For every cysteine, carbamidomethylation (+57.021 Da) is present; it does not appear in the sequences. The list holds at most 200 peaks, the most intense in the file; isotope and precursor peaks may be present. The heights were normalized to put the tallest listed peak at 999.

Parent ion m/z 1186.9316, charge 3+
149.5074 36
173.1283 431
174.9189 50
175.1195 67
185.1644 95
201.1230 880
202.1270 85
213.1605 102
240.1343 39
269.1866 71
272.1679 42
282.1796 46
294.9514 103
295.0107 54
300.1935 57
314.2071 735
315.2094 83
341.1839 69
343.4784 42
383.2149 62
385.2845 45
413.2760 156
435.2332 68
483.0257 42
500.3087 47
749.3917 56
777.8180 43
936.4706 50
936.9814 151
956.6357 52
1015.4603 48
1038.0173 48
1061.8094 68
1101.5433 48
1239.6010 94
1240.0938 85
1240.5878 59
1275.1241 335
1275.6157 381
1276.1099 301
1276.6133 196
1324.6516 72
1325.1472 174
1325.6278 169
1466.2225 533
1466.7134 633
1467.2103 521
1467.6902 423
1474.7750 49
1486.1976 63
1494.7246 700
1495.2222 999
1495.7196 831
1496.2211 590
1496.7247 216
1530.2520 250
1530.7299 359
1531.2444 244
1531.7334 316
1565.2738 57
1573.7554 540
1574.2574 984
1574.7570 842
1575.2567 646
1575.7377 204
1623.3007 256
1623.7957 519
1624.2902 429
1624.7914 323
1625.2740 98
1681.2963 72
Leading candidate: SIIVSAGPWVAFEQSN[Deamidated]FRGEMFILEKGEYPR 0.55; alternatively SIIVSAGPWVAFEQ[Deamidated]SNFRGEMFILEKGEYPR 0.30
These differ only in where the modification sits.
From protein: Beta-crystallin B1 (CRYBB1, P53674) | Residues: 93-123 | Taxon: Homo sapiens
Fragment assignments, assuming the first: 175.1195 [y1], 272.1679 [y2], 435.2332 [y3], 749.3917 [y6], 936.4706 [y15(2+)], 1101.5433 [y18(2+)], 1239.6010 [y20(2+)], 1275.1241 [y21(2+)], 1324.6516 [y22(2+)], 1466.2225 [y24(2+)], 1494.7246 [y25(2+)], 1530.2520 [y26(2+)], 1573.7554 [y27(2+)], 1623.3007 [y28(2+)], 201.1230 [b2], 314.2071 [b3], 413.2760 [b4], 500.3087 [b5], 1486.1976 [y25-NH3(2+)], 1565.2738 [y27-NH3(2+)], 173.1283 [a2], 385.2845 [a4], 185.1644 [internal-IV-CO], 213.1605 [internal-IV], 282.1796 [internal-IVS-H2O], 300.1935 [internal-IVS], 202.1270 [b2 isotope], 315.2094 [b3 isotope], 1240.0938 [y20(2+) isotope], 1240.5878 [y20(2+) 2nd isotope], 1275.6157 [y21(2+) isotope], 1276.1099 [y21(2+) 2nd isotope], 1276.6133 [y21(2+) 3rd isotope], 1325.1472 [y22(2+) isotope], 1466.7134 [y24(2+) isotope], 1467.2103 [y24(2+) 2nd isotope], 1495.2222 [y25(2+) isotope], 1495.7196 [y25(2+) 2nd isotope], 1496.2211 [y25(2+) 3rd isotope], 1574.2574 [y27(2+) isotope], 1574.7570 [y27(2+) 2nd isotope], 1575.2567 [y27(2+) 3rd isotope], 1623.7957 [y28(2+) isotope], 1624.2902 [y28(2+) 2nd isotope], 1624.7914 [y28(2+) 3rd isotope]

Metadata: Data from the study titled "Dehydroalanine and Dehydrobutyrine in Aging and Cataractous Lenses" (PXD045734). Species sampled: Homo sapiens. Cleaved with trypsin. The instrument in this experiment was Q Exactive; ions were fragmented by HCD.